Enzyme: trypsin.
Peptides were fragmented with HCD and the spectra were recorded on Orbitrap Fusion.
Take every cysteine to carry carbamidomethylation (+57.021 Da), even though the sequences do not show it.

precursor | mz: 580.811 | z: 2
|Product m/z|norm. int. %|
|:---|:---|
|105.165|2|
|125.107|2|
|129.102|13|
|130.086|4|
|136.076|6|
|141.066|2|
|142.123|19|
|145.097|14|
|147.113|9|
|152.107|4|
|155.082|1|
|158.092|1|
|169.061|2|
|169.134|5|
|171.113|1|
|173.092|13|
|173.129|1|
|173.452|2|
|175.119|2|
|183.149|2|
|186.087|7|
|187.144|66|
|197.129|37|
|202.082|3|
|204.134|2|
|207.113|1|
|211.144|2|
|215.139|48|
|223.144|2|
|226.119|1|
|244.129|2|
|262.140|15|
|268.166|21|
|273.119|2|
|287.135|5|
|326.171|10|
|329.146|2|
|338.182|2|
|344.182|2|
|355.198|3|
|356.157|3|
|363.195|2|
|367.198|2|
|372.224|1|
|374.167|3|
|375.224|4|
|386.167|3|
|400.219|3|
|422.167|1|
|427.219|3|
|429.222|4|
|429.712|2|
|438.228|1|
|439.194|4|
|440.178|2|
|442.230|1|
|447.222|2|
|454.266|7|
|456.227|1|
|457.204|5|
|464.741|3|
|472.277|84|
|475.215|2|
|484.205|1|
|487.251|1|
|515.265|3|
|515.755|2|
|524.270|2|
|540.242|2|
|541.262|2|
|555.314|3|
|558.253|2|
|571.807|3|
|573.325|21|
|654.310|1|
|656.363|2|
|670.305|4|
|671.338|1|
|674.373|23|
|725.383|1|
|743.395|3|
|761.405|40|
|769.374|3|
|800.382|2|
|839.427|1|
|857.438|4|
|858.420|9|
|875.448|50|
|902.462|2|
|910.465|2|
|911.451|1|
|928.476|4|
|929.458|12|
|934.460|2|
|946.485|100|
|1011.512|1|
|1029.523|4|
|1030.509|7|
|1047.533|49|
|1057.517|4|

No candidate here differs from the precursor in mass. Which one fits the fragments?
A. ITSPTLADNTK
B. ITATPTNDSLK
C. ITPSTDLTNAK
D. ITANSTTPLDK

ITANSTTPLDK, choice D. Match counts for b and y ions: 5 for A, 7 for B, 5 for C and 15 for D.

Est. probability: 99%
Fragment assignments:
129.102: y1-H2O
130.086: y1-NH3
145.097: int TA-CO
147.113: y1
155.082: int TA-H2O
158.092: int AN-CO
173.092: int TA
183.149: int PL-CO
186.087: int AN
187.144: a2
197.129: b2-H2O
202.082: int NS
211.144: int PL
215.139: b2
244.129: y2-H2O
262.140: y2
268.166: b3-H2O
273.119: int ANS
287.135: int TAN
326.171: int PLD
372.224: a4
374.167: int TANS
375.224: y3
400.219: b4
427.219: int TPLD
429.222: y8-H2O^2
429.712: y8-NH3^2
438.228: y8^2
454.266: y4-H2O
464.741: y9-H2O^2
472.277: y4
487.251: b5
515.265: y10-H2O^2
515.755: y10-NH3^2
524.270: y10^2
555.314: y5-H2O
571.807: parent-H2O^2
573.325: y5
656.363: y6-H2O
671.338: b7-H2O
674.373: y6
743.395: y7-H2O
761.405: y7
769.374: b8-NH3
857.438: y8-H2O
858.420: y8-NH3
875.448: y8
928.476: y9-H2O
929.458: y9-NH3
946.485: y9
1029.523: y10-H2O
1030.509: y10-NH3
1047.533: y10